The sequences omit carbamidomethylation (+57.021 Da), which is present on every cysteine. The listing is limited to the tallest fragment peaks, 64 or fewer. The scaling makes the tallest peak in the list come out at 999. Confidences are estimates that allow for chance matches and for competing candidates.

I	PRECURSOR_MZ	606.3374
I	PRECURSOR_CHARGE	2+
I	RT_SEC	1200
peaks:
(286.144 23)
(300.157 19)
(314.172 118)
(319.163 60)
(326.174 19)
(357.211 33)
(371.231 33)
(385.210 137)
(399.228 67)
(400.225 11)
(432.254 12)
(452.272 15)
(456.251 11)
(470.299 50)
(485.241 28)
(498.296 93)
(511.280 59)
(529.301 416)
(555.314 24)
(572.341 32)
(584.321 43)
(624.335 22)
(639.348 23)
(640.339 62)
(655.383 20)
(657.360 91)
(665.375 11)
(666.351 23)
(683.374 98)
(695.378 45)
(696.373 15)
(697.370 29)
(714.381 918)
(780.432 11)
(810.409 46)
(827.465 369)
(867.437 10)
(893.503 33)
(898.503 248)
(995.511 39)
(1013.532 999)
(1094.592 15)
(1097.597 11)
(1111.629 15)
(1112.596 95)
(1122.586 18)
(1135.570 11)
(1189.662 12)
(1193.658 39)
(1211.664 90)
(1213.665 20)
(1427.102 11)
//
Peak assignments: 319.163 (y3), 529.301 (y5), 657.360 (y6), 714.381 (y7), 827.465 (y8), 898.503 (y9), 1013.532 (y10), 1112.596 (y11), 314.172 (b3), 385.210 (b4), 498.296 (b5), 555.314 (b6), 683.374 (b7), 780.432 (b8), 639.348 (y6-18), 640.339 (y6-17), 696.373 (y7-18), 995.511 (y10-18), 1094.592 (y11-18), 666.351 (b7-17), 470.299 (a5), 655.383 (a7), 1211.664 (prec), 300.157 (int DAL), 326.174 (int PID), 399.228 (int VDAL)
Possible peptides:
  VVDALGQPIDGK (prob. 0.99)
Chemical formula: C53H90N14O18
Theoretical neutral mass: 1210.6558 Da
Precursor error: +3.7 ppm
Explained intensity: 87%
Bond coverage: 9 of 11
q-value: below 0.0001
Species: Phytophthora nicotianae

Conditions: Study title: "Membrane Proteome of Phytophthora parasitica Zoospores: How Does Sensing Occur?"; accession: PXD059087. Derived from Phytophthora nicotianae. Recorded for this sample: material: zoospore flagella membrane fraction; time: zoospore stage; medium: V8 liquid medium, then 2% water agar for 7 days, zoospores released in water; extract: membrane-enriched (Mem-PER), SDS-PAGE gel band in-gel tryptic digest. The peptides come from proteins digested with trypsin. Instrument = timsTOF Pro.